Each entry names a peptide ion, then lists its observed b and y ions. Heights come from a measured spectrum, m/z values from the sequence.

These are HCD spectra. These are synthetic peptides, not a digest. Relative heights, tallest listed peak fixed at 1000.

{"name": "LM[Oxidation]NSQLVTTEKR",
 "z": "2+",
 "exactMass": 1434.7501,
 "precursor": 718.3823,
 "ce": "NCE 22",
 "ms2": [[175.119, 176, "y1"], [261.127, 463, "b2"], [303.214, 607, "y2"], [462.202, 126, "b4"], [533.304, 166, "y4"], [588.323, 451, "y10 2+"], [590.260, 338, "b5"], [634.352, 1000, "y5"], [661.840, 506, "y11 2+"], [703.344, 175, "b6"], [733.420, 625, "y6"], [802.413, 299, "b7"], [846.504, 548, "y7"], [974.563, 396, "y8"], [1061.595, 186, "y9"], [1133.551, 143, "b10"], [1175.638, 796, "y10"]]}

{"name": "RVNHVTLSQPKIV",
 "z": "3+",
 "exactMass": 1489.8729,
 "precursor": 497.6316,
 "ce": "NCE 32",
 "ms2": [[118.086, 44, "y1"], [231.170, 152, "y2"], [254.143, 516, "b4 2+"], [303.677, 302, "b5 2+"], [336.208, 15, "y6 2+"], [354.201, 378, "b6 2+"], [359.265, 26, "y3"], [370.220, 163, "b3"], [410.743, 168, "b7 2+"], [443.274, 11, "y8 2+"], [454.259, 184, "b8 2+"], [456.318, 302, "y4"], [507.279, 1000, "b4"], [518.288, 262, "b9 2+"], [566.815, 32, "b10 2+"], [584.377, 14, "y5"], [606.347, 127, "b5"], [630.862, 26, "b11 2+"], [671.409, 75, "y6"], [687.404, 21, "b12 2+"], [707.395, 54, "b6"], [784.493, 66, "y7"], [820.479, 49, "b7"], [885.540, 206, "y8"], [907.511, 57, "b8"], [1035.569, 163, "b9"]]}

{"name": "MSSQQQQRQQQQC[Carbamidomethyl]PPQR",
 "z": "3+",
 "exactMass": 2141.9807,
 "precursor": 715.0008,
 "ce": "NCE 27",
 "ms2": [[497.283, 760, "y4"], [679.815, 436, "b11 2+"], [727.357, 828, "y11 2+"], [785.372, 566, "y6"], [791.387, 724, "y12 2+"], [855.416, 988, "y13 2+"], [913.431, 337, "y7"], [919.445, 523, "y14 2+"], [962.961, 528, "y15 2+"], [1006.477, 1000, "y16 2+"]]}

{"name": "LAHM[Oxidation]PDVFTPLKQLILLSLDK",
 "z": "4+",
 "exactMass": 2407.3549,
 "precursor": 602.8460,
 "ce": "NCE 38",
 "ms2": [[147.113, 297, "y1"], [185.128, 76, "b2"], [262.140, 758, "y2"], [322.187, 478, "b3"], [341.155, 463, "b6 2+"], [375.224, 302, "y3"], [462.256, 998, "y4"], [469.223, 596, "b4"], [575.340, 773, "y5"], [585.876, 86, "y10 2+"], [681.302, 261, "b6"], [683.863, 80, "b12 2+"], [688.424, 1000, "y6"], [690.945, 537, "y12 2+"], [741.469, 79, "y13 2+"], [747.892, 111, "b13 2+"], [780.371, 471, "b7"], [801.508, 286, "y7"], [804.434, 95, "b14 2+"], [914.592, 316, "y8"], [927.439, 179, "b8"], [1028.487, 117, "b9"], [1042.651, 396, "y9"], [1170.746, 174, "y10"], [1238.624, 76, "b11"]]}

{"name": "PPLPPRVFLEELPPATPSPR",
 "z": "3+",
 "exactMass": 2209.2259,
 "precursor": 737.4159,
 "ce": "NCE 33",
 "ms2": [[175.119, 58, "y1"], [195.113, 73, "b2"], [272.172, 19, "y2"], [308.197, 125, "b3"], [363.201, 116, "y7 2+"], [411.727, 1000, "y8 2+"], [452.774, 24, "b8 2+"], [456.257, 83, "y4"], [557.304, 62, "y5"], [573.837, 68, "b10 2+"], [628.341, 88, "y6"], [638.358, 401, "b11 2+"], [694.900, 188, "b12 2+"], [725.394, 471, "y7"], [727.388, 53, "y13 2+"], [743.427, 41, "b13 2+"], [822.447, 766, "y8"], [854.973, 21, "y15 2+"], [903.499, 29, "y16 2+"], [935.531, 34, "y9"], [952.025, 380, "y17 2+"], [1008.568, 151, "y18 2+"], [1057.094, 363, "y19 2+"], [1064.573, 44, "y10"], [1146.667, 29, "b10"], [1275.710, 198, "b11"], [1388.794, 136, "b12"]]}

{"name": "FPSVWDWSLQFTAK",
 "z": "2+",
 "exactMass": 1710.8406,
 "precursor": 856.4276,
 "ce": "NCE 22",
 "ms2": [[147.113, 154, "y1"], [218.150, 117, "y2"], [245.128, 221, "b2"], [319.198, 172, "y3"], [332.160, 182, "b3"], [431.229, 427, "b4"], [466.266, 245, "y4"], [594.325, 128, "y5"], [617.308, 252, "b5"], [641.317, 115, "y10 2+"], [707.409, 167, "y6"], [732.335, 401, "b6"], [782.893, 764, "y13 2+"], [794.441, 347, "y7"], [918.414, 110, "b7"], [980.520, 493, "y8"], [1095.547, 517, "y9"], [1118.531, 26, "b9"], [1246.589, 101, "b10"], [1281.626, 1000, "y10"], [1380.695, 127, "y11"], [1467.727, 281, "y12"], [1494.705, 25, "b12"]]}

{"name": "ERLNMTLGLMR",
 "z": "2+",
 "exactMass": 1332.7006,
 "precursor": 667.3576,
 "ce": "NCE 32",
 "ms2": [[175.119, 797, "y1"], [286.151, 128, "b2"], [476.265, 198, "y4"], [589.349, 193, "y5"], [602.836, 1000, "y10 2+"], [690.397, 328, "y6"], [821.437, 165, "y7"], [858.450, 107, "b7"], [915.472, 210, "b8"], [935.480, 181, "y8"], [1028.556, 198, "b9"], [1048.564, 405, "y9"], [1159.596, 345, "b10"]]}